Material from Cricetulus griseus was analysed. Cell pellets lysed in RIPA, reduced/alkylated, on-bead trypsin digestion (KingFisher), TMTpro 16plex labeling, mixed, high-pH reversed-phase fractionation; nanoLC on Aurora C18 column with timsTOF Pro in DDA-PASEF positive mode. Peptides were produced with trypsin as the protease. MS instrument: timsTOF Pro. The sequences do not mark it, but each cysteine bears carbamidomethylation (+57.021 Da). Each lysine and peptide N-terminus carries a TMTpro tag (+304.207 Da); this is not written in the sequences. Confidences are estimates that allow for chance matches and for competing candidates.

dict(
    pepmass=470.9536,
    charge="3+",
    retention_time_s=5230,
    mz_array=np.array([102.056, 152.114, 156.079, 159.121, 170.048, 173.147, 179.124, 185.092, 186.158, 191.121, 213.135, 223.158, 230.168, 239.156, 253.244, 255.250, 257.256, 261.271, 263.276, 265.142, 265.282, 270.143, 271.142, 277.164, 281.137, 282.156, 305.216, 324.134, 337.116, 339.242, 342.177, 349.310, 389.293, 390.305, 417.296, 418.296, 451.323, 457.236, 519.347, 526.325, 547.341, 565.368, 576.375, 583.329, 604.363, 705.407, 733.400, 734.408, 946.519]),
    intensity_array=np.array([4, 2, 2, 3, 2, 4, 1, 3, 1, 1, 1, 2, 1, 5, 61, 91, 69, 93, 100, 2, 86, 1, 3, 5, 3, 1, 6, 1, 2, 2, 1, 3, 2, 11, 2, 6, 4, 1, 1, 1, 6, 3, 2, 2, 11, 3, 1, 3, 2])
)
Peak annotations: 102.056 [E immonium], 305.216 [cleaved tag], 390.305 [a1+], 418.296 [b1+], 451.323 [y1+], 519.347 [a2+], 547.341 [b2+], 565.368 [y2+], 576.375 [a3+], 604.363 [b3+], 705.407 [a4+], 733.400 [b4+]
Peptide candidates:
#1 LEGELNK: 0.90
Elemental formula: C50[13C]14H109N11[15N]4O19 | Theoretical neutral mass: 1409.8375 Da | Error: +1.0 ppm | Matched intensity: 10% | Cleavages seen: 6 of 6 | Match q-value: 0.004